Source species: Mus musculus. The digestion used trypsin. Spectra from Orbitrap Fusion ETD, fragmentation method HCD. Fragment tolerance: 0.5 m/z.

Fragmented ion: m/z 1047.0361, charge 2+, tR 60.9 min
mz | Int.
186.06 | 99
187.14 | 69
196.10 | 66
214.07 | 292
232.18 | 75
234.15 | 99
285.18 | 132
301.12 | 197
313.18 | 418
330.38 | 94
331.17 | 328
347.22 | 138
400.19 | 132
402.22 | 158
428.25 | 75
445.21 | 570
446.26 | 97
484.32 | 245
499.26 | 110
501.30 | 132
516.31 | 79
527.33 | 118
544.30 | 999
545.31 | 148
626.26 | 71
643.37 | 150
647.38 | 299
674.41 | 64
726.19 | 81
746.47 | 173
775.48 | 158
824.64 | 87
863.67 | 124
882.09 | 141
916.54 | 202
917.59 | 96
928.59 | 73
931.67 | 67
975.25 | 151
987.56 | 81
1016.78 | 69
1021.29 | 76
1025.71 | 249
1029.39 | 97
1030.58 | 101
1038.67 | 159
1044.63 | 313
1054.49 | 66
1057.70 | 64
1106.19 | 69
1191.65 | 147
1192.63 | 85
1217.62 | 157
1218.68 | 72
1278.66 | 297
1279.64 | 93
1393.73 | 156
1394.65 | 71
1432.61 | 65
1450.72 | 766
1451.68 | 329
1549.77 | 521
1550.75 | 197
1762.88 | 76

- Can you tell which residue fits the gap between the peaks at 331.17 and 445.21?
  Subtraction gives 114.04, which matches the residue mass of asparagine (N) (114.04).

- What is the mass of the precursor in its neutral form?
  2092.058 Da, found by subtracting 1.00728 from the m/z and multiplying the difference by 2.

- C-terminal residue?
  K = lysine.

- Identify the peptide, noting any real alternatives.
  [Carbamyl]-TSVNVVGDSFGAGIVYHLSK, 90%

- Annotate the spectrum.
  214.07 = b2-H2O+ | 232.18 = b2+ | 234.15 = y2+ | 313.18 = b3-H2O+ | 331.17 = b3+ | 347.22 = y3+ | 428.25 = b4-NH3+ | 445.21 = b4+ | 446.26 = b4+ 13C | 484.32 = y4+ | 516.31 = a5+ | 527.33 = b5-NH3+ | 544.30 = b5+ | 545.31 = b5+ 13C | 626.26 = b6-NH3+ | 643.37 = b6+ | 647.38 = y5+ | 726.19 = y14++ | 746.47 = y6+ | 775.48 = y15++ | 882.09 = y17++ | 916.54 = y8+ | 917.59 = y8+ 13C | 931.67 = y18++ | 975.25 = y19++ | 987.56 = y9+ | 1044.63 = y10+ | 1191.65 = y11+ | 1192.63 = y11+ 13C | 1217.62 = b13-NH3+ | 1218.68 = b13-NH3+ 13C | 1278.66 = y12+ | 1279.64 = y12+ 13C | 1393.73 = y13+ | 1394.65 = y13+ 13C | 1432.61 = y14-H2O+ | 1450.72 = y14+ | 1451.68 = y14+ 13C | 1549.77 = y15+ | 1550.75 = y15+ 13C | 1762.88 = y17+

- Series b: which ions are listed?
  b2, b3, b4, b5 and b6.

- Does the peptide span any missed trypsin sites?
  No site was missed.

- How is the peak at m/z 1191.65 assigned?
  You are looking at y11+ at m/z 1191.65, which corresponds to the last 11 residues (FGAGIVYHLSK), charge 1+.

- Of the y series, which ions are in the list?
  y2, y3, y4, y5, y6, y8, y9, y10, y11, y12, y13, y14, y15, y17, y18 and y19.